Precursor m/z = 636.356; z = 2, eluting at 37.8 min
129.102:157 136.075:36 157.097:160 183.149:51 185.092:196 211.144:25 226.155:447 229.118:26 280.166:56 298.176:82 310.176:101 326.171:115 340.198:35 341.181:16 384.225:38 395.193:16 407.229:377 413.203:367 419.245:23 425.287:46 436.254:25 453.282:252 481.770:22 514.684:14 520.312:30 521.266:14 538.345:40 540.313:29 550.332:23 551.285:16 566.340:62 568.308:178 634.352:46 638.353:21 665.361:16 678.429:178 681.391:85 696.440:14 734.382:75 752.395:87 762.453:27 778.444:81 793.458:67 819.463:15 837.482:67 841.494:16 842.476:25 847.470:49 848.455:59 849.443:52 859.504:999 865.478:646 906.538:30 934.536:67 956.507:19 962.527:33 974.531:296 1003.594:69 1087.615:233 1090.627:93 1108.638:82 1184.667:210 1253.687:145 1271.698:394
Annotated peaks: 310.176 = y2 +KY; 407.229 = y3 +P; 520.312 = y4 +I; 634.352 = y5 +N; 762.453 = y6 +K; 859.504 = y7 +P; 974.531 = y8 +D; 1087.615 = y9 +I; 1184.667 = y10 +P; 185.092 = b2 +SP; 298.176 = b3 +I; 413.203 = b4 +D; 638.353 = b6 +PK; 752.395 = b7 +N; 865.478 = b8 +I; 962.527 = b9 +P; 481.770 = b9 2+; 1090.627 = b10 +K; 842.476 = y7-NH3; 280.166 = b3-H2O; 395.193 = b4-H2O; 734.382 = b7-H2O; 847.470 = b8-H2O; 848.455 = b8-NH3; 157.097 = a2; 837.482 = a8; 934.536 = a9; 1271.698 = precursor; 183.149 = internal PI-CO; 211.144 = internal PI; 226.155 = internal PK; 229.118 = internal ID; 326.171 = internal PID; 340.198 = internal PKN; 341.181 = internal DPK; 453.282 = internal PKNI; 550.332 = internal PKNIP; 665.361 = internal PIDPKN; 678.429 = internal PKNIPK; 136.075 = Imm-Y
Best candidate: SPIDPKNIPKY
Probability correct: 99%
Cleavages seen: 10 of 10
Measured neutral mass: 1270.697 Da
Order not shown by the fragments: none

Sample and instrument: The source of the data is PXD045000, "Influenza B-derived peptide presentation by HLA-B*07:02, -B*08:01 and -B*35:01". Sample species: Homo sapiens. Recorded for this sample: strain: C1R.B*35:01; material: B-lymphoblastoid cells; genotype: transfected with HLA-B*35:01; treatment: uninfected; extract: HLA class I peptides immunopurified with W6/32 antibody; fraction: pool 5. No protease digestion was performed before the peptides were measured. Spectra were acquired on Q Exactive.